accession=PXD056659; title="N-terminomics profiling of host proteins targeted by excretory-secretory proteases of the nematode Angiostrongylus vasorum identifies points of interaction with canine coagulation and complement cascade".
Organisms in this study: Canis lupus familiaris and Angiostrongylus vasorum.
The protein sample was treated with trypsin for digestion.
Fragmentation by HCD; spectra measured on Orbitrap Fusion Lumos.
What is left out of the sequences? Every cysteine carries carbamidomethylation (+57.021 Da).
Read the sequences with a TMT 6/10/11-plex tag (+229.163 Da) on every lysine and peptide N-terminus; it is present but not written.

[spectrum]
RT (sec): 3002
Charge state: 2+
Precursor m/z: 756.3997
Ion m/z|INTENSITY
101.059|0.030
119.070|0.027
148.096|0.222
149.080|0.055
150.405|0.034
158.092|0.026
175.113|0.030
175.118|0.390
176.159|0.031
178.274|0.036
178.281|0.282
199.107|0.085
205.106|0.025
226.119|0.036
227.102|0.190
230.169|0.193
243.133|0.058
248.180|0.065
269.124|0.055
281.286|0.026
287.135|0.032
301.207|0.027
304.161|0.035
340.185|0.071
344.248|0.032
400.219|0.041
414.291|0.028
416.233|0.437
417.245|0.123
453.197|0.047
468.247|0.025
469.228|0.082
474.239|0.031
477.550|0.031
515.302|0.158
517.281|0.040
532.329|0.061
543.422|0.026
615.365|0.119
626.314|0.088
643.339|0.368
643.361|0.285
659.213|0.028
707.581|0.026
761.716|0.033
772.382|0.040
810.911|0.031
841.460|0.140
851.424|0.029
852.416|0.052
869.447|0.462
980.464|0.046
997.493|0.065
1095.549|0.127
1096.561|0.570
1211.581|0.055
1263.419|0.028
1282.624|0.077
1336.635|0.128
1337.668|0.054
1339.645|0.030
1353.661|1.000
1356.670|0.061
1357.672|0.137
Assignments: y1 +R = 175.118 | y2 +E = 304.161 | y3 +L = 417.245 | y5 +PE = 643.339 | y6 +E = 772.382 | y8 +QP = 997.493 | y9 +V = 1096.561 | y10 +D = 1211.581 | b1 +A = 301.207 | b2 +D = 416.233 | b3 +V = 515.302 | b4 +Q = 643.361 | b6 +PE = 869.447 | b8 +PE = 1095.549 | b10 +LE = 1337.668 | y1-NH3 = 158.092 | y2-NH3 = 287.135 | y3-NH3 = 400.219 | y5-NH3 = 626.314 | y7-H2O = 851.424 | y8-NH3 = 980.464 | a4 = 615.365 | a6 = 841.460 | int(PE-CO) = 199.107 | int(QP) = 226.119 | int(PE) = 227.102 | int(EL) = 243.133 | int(PEL) = 340.185 | int(PEPE) = 453.197 | int(EPEL) = 469.228 | intact tag = 230.169
First choice: ADVQPEPELER, 0.99
Modifications: only the fixed ones
Calculated mass: 1510.7830 Da
Mass error: +1.2 ppm
Intensity explained: 61%
Bonds covered: 9 of 10
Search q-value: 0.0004
Precursor neutral mass: 1510.785 Da
Cleavage: one end was not made by the enzyme